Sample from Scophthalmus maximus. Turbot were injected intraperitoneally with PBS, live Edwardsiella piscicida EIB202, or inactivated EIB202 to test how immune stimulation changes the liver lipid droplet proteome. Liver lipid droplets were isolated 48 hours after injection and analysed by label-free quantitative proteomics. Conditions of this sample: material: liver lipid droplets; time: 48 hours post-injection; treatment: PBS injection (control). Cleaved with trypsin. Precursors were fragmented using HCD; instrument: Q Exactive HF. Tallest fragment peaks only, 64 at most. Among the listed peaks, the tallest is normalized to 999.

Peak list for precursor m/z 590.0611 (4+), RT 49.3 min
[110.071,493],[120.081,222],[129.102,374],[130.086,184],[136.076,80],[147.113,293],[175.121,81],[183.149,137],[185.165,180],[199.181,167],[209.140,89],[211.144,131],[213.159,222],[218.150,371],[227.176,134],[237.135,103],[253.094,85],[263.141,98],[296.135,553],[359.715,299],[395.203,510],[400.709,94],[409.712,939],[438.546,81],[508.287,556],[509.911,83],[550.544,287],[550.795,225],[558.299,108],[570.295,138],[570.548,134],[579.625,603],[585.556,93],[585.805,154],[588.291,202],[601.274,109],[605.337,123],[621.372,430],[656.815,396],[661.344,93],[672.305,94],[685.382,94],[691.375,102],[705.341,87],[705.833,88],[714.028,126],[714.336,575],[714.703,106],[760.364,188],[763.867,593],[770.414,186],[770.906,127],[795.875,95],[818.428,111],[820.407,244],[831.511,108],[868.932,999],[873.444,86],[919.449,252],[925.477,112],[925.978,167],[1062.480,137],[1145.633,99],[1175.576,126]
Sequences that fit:
1. GTHVIIPLVDHLEDERWEAK (prob. 0.99)
Mods: none
Elemental formula: C106H165N29O32
Mass error: -1.0 ppm
Intensity explained: 82%
Cleavages seen: 14 of 19
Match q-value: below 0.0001
Neutral mass: 2356.215 Da
Residues the ladder does not order: G1-T2, E13-D14, E15-E18
Fragment annotation:
m/z 147.11: y1 +K
m/z 218.15: y2 +A
m/z 818.43: y6
m/z 409.71: y6++
m/z 1062.48: y8 +ED
m/z 1175.58: y9 +L
m/z 588.29: y9++
m/z 656.82: y10++ +H
m/z 714.34: y11++ +D
m/z 763.87: y12++ +V
m/z 820.41: y13++ +L
m/z 868.93: y14++ +P
m/z 579.63: y14+++
m/z 925.48: y15++ +I
m/z 550.54: y18++++ +HVI
m/z 296.14: b3 +GTH
m/z 395.20: b4 +V
m/z 508.29: b5 +I
m/z 621.37: b6 +I
m/z 359.72: b7++ +P
m/z 831.51: b8 +L
m/z 770.41: b14++
m/z 714.03: b18+++
m/z 129.10: y1-H2O
m/z 130.09: y1-NH3
m/z 400.71: y6-H2O++
m/z 585.56: p-H2O++++
m/z 585.81: p-NH3++++
m/z 183.15: IP-CO internal
m/z 185.17: VI-CO internal
m/z 199.18: II-CO internal
m/z 209.14: HV-CO internal
m/z 211.14: IP internal
m/z 213.16: VI internal
m/z 227.18: II internal
m/z 237.14: HV internal
m/z 253.09: DH internal
m/z 601.27: ERWE internal
m/z 110.07: immonium H
m/z 550.80: y18++++ 13C
m/z 925.98: y15++ 13C